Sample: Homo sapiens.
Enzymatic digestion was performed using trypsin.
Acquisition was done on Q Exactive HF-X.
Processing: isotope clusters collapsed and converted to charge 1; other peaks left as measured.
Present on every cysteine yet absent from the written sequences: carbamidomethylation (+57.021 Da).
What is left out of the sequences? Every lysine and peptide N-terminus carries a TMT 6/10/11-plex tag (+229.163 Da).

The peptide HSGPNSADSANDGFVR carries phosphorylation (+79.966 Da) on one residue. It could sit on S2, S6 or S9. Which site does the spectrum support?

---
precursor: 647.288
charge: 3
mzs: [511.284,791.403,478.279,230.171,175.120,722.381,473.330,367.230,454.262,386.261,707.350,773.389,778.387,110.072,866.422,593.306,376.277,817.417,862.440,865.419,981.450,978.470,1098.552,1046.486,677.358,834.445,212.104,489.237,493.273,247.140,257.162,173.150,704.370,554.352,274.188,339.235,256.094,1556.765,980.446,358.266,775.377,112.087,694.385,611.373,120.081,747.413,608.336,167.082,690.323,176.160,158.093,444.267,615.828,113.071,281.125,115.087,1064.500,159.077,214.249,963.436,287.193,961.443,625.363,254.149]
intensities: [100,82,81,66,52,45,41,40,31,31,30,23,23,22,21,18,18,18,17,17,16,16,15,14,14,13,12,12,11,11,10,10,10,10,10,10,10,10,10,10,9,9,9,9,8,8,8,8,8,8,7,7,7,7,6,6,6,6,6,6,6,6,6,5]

Modification at S6 explains y8+ at 865.419 and y9+ at 980.446; modification at S9 does not. With the modification on S6 there is a fit to b2+ at 454.262, b3+ at 511.284 and b5+ at 722.381; with it on S2 there is not. The modified site is S6, giving HSGPNS[+79.9663]ADSANDGFVR.

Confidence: high, 99%
Assignments: 175.120 [y1+], 274.188 [y2+], 478.279 [y4+], 593.306 [y5+], 707.350 [y6+], 778.387 [y7+], 865.419 [y8+], 980.446 [y9+], 367.230 [b1+], 454.262 [b2+], 511.284 [b3+], 608.336 [b4+], 722.381 [b5+], 158.093 [y1-NH3+], 257.162 [y2-NH3+], 690.323 [y6-NH3+], 493.273 [b3-H2O+], 247.140 [b3-H2O++], 704.370 [b5-H2O+], 791.403 [b6-H3PO4+], 862.440 [b7-H3PO4+], 489.237 [b8-H3PO4++], 1064.500 [b9-H3PO4+], 339.235 [a1+], 694.385 [a5+], 159.077 [internal-SA], 212.104 [internal-PN], 110.072 [imm(H)], 112.087 [imm(R-NH3)], 120.081 [imm(F)], 230.171 [whole tag]